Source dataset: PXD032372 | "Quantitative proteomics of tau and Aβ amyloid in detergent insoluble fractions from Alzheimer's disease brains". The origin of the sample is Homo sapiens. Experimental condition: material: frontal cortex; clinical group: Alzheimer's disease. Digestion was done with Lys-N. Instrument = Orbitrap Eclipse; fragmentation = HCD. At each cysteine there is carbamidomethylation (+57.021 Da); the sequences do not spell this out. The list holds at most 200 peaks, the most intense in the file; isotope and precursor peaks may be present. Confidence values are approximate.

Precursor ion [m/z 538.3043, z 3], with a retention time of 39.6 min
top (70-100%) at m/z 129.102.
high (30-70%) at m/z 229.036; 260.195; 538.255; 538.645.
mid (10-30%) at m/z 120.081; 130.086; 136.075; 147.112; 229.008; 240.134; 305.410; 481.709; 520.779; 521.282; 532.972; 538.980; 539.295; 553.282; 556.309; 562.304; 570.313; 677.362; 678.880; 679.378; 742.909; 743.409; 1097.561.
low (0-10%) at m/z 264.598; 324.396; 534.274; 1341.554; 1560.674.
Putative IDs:
1. KQLERGDVNVVDLK [0.90]
Formula: C69H121N21O23 | Theoretical neutral mass: 1611.8944 Da | Precursor mass error: -2.1 ppm | Explained intensity: 55% | Bond coverage: 6 of 13 | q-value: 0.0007 | Source protein: Dual specificity calcium/calmodulin-dependent 3',5'-cyclic nucleotide phosphodiesterase 1A (PDE1A, P54750) | Protein's organism: Homo sapiens | Observed mass: 1611.891 Da | Stretches of unproven order: L3-N9, V11-D12
Fragment assignments: [(120.081, "b2-H2O^2"), (129.102, "y1-H2O"), (130.086, "y1-NH3"), (147.112, "y1"), (240.134, "b2-NH3"), (260.195, "y2"), (520.779, "b9^2"), (521.282, "b9^2+i"), (570.313, "b10^2"), (677.362, "b12^2"), (678.880, "y12^2"), (679.378, "y12^2+i"), (742.909, "y13^2"), (743.409, "y13^2+i")]